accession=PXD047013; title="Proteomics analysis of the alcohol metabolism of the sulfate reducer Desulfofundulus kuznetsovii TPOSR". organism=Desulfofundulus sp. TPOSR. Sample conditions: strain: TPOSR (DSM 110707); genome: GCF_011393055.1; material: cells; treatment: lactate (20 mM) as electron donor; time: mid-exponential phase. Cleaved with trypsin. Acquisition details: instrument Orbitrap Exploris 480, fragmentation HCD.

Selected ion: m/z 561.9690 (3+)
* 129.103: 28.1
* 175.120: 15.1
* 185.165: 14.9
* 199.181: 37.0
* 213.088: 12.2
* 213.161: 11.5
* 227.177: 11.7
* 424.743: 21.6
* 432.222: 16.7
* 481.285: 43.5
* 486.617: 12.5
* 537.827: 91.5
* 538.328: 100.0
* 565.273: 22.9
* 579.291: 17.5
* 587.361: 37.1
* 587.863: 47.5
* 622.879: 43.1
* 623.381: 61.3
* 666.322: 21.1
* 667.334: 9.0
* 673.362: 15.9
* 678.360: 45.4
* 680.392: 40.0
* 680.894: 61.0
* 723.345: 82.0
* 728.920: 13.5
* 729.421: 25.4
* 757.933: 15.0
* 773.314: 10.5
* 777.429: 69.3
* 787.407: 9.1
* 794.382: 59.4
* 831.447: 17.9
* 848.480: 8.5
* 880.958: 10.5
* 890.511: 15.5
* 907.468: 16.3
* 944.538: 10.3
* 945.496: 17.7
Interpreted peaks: 723.345 [y6], 777.429 [b7], 794.382 [y7], 678.360 [b6], 565.273 [b5], 666.322 [y5], 579.291 [y4], 432.222 [y3], 907.468 [y8], 890.511 [b8], 175.120 [y1]
Suggested sequence: NLEHALVLAGSFQER, very strong, 99%
PTMs: none
Molecular formula: C74H118N22O23
Monoisotopic mass: 1682.8740 Da
Error: +6.6 ppm
Explained intensity: 31%
Neutral mass: 1682.885 Da